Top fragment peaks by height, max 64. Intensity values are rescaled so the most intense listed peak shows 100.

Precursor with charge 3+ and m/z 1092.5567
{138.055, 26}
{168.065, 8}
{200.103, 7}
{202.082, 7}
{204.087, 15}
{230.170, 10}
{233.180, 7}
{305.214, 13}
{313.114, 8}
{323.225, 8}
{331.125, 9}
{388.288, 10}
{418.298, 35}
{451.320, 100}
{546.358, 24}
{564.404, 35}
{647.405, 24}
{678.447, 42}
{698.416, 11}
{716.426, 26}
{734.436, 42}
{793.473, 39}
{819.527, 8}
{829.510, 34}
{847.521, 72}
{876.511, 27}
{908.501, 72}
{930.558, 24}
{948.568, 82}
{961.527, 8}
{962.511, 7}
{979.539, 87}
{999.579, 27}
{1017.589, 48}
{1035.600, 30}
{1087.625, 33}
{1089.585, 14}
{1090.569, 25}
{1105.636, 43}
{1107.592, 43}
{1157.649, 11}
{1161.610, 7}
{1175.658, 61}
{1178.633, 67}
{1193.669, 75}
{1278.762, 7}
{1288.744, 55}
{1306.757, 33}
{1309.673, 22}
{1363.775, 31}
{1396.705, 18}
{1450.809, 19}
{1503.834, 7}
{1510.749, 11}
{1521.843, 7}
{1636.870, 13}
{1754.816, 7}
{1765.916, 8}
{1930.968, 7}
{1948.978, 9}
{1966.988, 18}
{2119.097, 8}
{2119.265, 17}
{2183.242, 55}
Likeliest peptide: (tmtpro)-IQTSLTSASLGSADENSMAQADDNLK(tmtpro), 0.99
Mods: a TMTpro tag on the N-terminus and a TMTpro tag on K26
Formula: C123[13C]14H229N33[15N]4O52S
Error: -0.0 ppm
Explained intensity: 82%
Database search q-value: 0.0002
Protein: Tuberin (Tsc2, P49816)
Observed mass: 3274.648 Da
Stretches of unproven order: A8-S9
What each peak is: 451.320 [y1], 979.539 [y6], 948.568 [b6], 1193.669 [b9], 908.501 [y5], 847.521 [b5], 1178.633 [y8], 1175.658 [b9-H2O], 1288.744 [b10-H2O], 1017.589 [b7-H2O], 1107.592 [y7], 678.447 [y3], 734.436 [b4], 793.473 [y4], 564.404 [y2], 418.298 [b1], 829.510 [b5-H2O], 1306.757 [b10], 1363.775 [b11], 1035.600 [b7], 716.426 [b4-H2O], 1090.569 [y7-NH3], 546.358 [b2], 930.558 [b6-H2O], 647.405 [b3], 1309.673 [y9], 1450.809 [b12], 1396.705 [y10], 1966.988 [b17], 1089.585 [y7-H2O], 1636.870 [b14], 305.214 [cleaved tag], 1510.749 [y11], 331.125 [int(ENS)], 1948.978 [b17-H2O], 961.527 [y6-H2O], 1765.916 [b15], 819.527 [a5], 313.114 [int(ENS-H2O)], 200.103 [int(AQ)], 1503.834 [b13-H2O], 962.511 [y6-NH3], 1161.610 [y8-NH3], 1521.843 [b13], 1754.816 [y13], 1278.762 [a10], 202.082 [int(NS)]

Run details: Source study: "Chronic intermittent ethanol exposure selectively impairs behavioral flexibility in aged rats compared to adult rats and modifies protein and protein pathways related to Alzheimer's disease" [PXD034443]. The specimen is from Rattus norvegicus. Conditions of this sample: material: hippocampus; time: aged (70 weeks old at start); tmt mix: ethanol gavage and water gavage rats; fraction: 22. Proteins were digested with trypsin. Instrument used: Q Exactive HF.